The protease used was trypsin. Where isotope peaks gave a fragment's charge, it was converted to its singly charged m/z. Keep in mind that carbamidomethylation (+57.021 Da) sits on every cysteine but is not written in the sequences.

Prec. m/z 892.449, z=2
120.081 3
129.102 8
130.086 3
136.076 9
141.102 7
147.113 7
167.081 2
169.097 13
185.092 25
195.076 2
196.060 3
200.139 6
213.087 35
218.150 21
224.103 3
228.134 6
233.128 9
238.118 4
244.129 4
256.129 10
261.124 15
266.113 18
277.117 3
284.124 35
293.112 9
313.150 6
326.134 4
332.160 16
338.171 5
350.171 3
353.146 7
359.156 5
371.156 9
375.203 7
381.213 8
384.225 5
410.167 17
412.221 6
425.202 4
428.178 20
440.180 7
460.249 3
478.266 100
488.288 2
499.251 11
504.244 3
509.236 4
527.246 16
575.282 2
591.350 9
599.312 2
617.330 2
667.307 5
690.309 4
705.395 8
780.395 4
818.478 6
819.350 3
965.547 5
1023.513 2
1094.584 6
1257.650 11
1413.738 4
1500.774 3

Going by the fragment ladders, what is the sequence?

With a charge of 2+, the precursor at m/z 892.449 amounts to 1782.883 Da as a neutral molecule.

y series from the C-terminal end, starting value H2O + H+ (19.018):
y1 147.113: +128.095 = K
y2 218.150: +71.037 = A
y3 381.213: +163.063 = Y
y4 478.266: +97.053 = P
y5 591.350: +113.084 = L/I
y6 705.395: +114.045 = N
y7 818.478: +113.083 = L/I
y8 965.547: +147.069 = F
y9 1094.584: +129.037 = E
y10 1257.650: +163.066 = Y
y ion 1413.738: +156.088 = tentatively R, or G + V, order unknown
y ion 1500.774: +87.036 = S
From the last y ion to the whole peptide (MH+): 283.12 = tentatively P + W, order unknown

b series, reading in from the N-terminus, initial value a proton (1.007):
b2 213.087: +212.080 = tentatively D + P, order unknown
b3 284.124: +71.037 = A
b4 371.156: +87.032 = S
b5 428.178: +57.022 = G
b6 527.246: +99.068 = V
b7 690.309: +163.063 = Y
b8 819.350: +129.041 = E

Sequence with mass gaps: [212.080]ASGVYEFLNLPYAK. L = Leu or Ile.

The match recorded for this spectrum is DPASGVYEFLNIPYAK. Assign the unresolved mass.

212.080 Da is DP, whose residues add up to 212.080.
Total: 1782.883 Da calculated, 1782.883 Da from the precursor.

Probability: 0.99
Fragment matches:
y4: 478.266
b2: 213.087
b3: 284.124
a2: 185.092
y2: 218.150
b5: 428.178
b3-H2O: 266.113
b5-H2O: 410.167
int. PYA: 332.160
b6: 527.246
int. PY: 261.124
int. PA: 169.097
y10: 1257.650
a6: 499.251
a3: 256.129
int. PY-CO: 233.128
b4: 371.156
y5: 591.350
int. YE: 293.112
immonium Y: 136.076
y3: 381.213
y1-H2O: 129.102
y6: 705.395
b4-H2O: 353.146
int. YEF: 440.180
int. FLN: 375.203
int. PA-CO: 141.102
y1: 147.113
y9: 1094.584
y2-H2O: 200.139
int. PASG: 313.150
int. LN: 228.134
y7: 818.478
int. PASGV: 412.221
y8: 965.547
b6-H2O: 509.236
int. SGV: 244.129
b7: 690.309
y12: 1413.738
y1-NH3: 130.086
int. EFLN: 504.244
b8: 819.350
y13: 1500.774
immonium F: 120.081
int. EF: 277.117
b2-H2O: 195.076
int. FLNI: 488.288
int. PASGVY: 575.282